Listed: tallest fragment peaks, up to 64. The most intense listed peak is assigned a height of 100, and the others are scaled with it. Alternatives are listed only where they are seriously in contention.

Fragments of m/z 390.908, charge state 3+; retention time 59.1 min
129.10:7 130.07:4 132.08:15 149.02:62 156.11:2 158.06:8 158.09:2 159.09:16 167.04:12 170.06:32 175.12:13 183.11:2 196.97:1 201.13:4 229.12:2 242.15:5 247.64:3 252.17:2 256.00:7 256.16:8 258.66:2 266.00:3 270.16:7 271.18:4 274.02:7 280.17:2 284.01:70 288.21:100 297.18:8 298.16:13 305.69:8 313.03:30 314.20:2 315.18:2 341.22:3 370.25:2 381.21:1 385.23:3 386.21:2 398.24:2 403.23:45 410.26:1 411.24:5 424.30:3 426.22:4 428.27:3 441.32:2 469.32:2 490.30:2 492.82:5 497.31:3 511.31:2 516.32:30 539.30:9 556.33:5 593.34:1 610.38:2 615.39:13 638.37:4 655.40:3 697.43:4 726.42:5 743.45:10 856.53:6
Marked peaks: 175.12 (y1+ +R); 288.21 (y2+ +L); 403.23 (y3+ +D); 516.32 (y4+ +L); 258.66 (y4++); 615.39 (y5+ +V); 743.45 (y6+ +Q); 856.53 (y7+ +L); 492.82 (y8++ +K); 315.18 (b2+ +WK); 158.09 (b2++); 428.27 (b3+ +L); 556.33 (b4+ +Q); 655.40 (b5+ +V); 271.18 (y2-NH3+); 386.21 (y3-NH3+); 726.42 (y6-NH3+); 298.16 (b2-NH3+); 410.26 (b3-H2O+); 411.24 (b3-NH3+); 539.30 (b4-NH3+); 638.37 (b5-NH3+); 385.23 (parent-NH3+++); 201.13 (int(LD-CO)); 229.12 (int(LD)); 242.15 (int(LQ)); 341.22 (int(LQV)); 370.25 (int(KLQ)); 469.32 (int(KLQV)); 159.09 (Imm-W)
Interpretation: WKLQVLDLR - 0.99
Mods: none | Calculated monoisotopic mass: 1169.6921 Da | Share of listed intensity explained: 49% | Neutral mass: 1169.702 Da

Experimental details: Organism of origin: Homo sapiens. Enzyme used for proteolysis: trypsin. The spectra were recorded with HCD fragmentation.